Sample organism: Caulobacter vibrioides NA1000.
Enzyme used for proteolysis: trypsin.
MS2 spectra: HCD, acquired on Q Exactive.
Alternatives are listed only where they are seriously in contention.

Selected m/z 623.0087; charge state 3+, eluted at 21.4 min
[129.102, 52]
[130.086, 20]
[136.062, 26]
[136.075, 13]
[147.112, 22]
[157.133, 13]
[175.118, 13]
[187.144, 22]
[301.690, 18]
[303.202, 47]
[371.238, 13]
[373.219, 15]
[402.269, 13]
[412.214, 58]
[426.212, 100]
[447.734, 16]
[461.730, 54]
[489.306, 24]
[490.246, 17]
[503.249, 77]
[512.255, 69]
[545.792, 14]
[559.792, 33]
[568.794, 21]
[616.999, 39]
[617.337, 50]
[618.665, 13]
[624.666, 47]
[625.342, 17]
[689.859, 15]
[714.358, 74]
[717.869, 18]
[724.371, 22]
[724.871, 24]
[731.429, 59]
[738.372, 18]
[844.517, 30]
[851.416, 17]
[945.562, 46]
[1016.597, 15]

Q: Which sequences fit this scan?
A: TIRPMDHATILESVK(+27.99)K
P(correct): 0.90

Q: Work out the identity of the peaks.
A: y(1)+ = 147.112; y(2)+ = 303.202; y(3)+ = 402.269; y(4)+ = 489.306; y(6)+ = 731.429; y(7)+ = 844.517; y(8)+ = 945.562; y(9)+ = 1016.597; b(3)+ = 371.238; b(6)+ = 714.358; b(7)+ = 851.416; b(7)++ = 426.212; b(8)++ = 461.730; b(9)++ = 512.255; b(10)++ = 568.794; b(11)++ = 625.342; b(12)++ = 689.859; y(1)-H2O+ = 129.102; y(1)-NH3+ = 130.086; b(9)-H2O++ = 503.249; b(10)-H2O++ = 559.792; b(13)-H2O++ = 724.371; a(2)+ = 187.144; p-H2O+++ = 616.999; p-NH3+++ = 617.337; b(13)-H2O++ M+1 = 724.871